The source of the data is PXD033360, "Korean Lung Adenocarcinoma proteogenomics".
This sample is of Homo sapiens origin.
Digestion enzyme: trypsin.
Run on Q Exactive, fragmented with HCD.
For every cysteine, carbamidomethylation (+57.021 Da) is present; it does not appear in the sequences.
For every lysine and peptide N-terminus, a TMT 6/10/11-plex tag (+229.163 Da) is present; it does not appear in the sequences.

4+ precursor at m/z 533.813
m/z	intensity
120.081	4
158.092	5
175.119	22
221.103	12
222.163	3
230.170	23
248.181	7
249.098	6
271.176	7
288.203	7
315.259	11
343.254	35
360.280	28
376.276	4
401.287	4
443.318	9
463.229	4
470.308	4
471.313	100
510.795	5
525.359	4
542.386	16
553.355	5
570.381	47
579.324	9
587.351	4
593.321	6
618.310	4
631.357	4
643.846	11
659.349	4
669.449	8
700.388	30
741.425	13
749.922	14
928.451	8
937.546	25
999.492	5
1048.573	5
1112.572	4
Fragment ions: 175.119: y1 | 288.203: y2 | 401.287: y3 | 587.351: y5 | 741.425: y7 | 937.546: y9 | 343.254: b1 | 471.313: b2 | 570.381: b3 | 669.449: b4 | 158.092: y1-NH3 | 271.176: y2-NH3 | 553.355: b3-NH3 | 315.259: a1 | 443.318: a2 | 542.386: a3 | 230.170: cleaved tag
Suggested sequence: LQVVLEHM[Oxidation]PVGPDAILR (prob. 0.90)
PTMs: oxidation on M8; Calculated monoisotopic mass: 2131.2026 Da; Intensity explained: 65%; Backbone bonds with an ion: 10 of 16; Source protein: Large proline-rich protein BAG6 (BAG6, P46379); Stretches of unproven order: L5-M8, P9-V10, G11-P12, D13-A14